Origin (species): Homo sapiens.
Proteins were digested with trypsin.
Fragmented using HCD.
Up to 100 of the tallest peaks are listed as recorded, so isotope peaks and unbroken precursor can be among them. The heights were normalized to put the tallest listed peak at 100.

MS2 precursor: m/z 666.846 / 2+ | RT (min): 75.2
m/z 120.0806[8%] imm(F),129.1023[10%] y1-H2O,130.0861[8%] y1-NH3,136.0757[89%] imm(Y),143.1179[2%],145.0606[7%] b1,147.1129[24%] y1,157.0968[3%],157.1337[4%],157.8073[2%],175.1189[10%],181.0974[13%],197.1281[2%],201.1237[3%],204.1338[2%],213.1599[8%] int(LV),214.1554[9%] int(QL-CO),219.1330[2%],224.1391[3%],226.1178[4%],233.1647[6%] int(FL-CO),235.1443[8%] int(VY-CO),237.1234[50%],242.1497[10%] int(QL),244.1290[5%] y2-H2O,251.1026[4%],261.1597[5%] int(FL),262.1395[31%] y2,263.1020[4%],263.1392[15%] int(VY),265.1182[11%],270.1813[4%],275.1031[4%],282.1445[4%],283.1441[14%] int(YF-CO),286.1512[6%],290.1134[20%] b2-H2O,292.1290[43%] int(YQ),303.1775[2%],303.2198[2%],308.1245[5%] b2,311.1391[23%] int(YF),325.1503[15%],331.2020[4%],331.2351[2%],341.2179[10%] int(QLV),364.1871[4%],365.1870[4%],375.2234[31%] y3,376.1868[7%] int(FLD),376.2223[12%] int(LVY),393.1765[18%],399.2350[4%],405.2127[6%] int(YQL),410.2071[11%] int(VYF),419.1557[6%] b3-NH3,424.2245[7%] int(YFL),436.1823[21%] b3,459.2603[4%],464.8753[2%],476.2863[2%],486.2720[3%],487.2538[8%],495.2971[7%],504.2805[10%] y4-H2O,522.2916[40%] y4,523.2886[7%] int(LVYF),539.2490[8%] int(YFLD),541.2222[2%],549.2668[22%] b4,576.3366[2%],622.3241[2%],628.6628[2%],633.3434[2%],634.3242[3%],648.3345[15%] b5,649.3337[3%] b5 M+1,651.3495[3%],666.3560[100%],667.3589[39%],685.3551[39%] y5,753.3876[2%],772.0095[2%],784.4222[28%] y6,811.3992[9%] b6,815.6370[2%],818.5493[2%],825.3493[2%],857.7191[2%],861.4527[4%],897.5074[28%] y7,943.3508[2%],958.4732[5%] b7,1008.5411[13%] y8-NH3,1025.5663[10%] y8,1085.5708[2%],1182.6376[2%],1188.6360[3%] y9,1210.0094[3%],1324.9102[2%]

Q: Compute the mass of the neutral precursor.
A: (m/z − 1.00728) × 2 = 1331.677 Da.

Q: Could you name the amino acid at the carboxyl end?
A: Lysine (K).

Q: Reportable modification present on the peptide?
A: Yes, the peptide has carbamylation on the N-terminus.

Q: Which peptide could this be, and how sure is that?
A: (carb)-TYQLVYFLDK
Confidence in the match: firm